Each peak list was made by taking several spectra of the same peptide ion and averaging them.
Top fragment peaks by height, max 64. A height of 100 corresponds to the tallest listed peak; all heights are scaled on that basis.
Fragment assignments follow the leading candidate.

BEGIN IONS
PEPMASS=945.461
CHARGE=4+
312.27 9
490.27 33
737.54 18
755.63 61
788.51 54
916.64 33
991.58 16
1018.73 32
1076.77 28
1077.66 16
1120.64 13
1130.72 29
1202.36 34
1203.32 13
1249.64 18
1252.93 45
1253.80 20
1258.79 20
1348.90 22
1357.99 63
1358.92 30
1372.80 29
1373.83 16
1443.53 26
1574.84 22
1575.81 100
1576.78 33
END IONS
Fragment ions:
916.64  y9
1130.72  y11
1258.79  y12
1372.80  y13
755.63  y14²⁺
1076.77  y20²⁺
1202.36  y22²⁺
1252.93  y23²⁺
1357.99  y25²⁺
1443.53  y27²⁺
490.27  b4
1348.90  y25-H2O²⁺
1373.83  y13 M+1
Proposed peptides:
- C[Carbamidomethyl]SELQYLGNPITNHVQSAEQHNQDVNSLGLVSAR	90%
PTMs: carbamidomethylation on C1; Theoretical neutral mass: 3777.8129 Da; Order not fixed by the main ion series: C1-L4, Q5-L7, G8-N9, P10-I11, N13-H14, V15-Q20, D24-V25, N26-R34

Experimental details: Source species: Zea mays. The peptide ions were fragmented by HCD. Fragment m/z values are accurate only to about 0.5.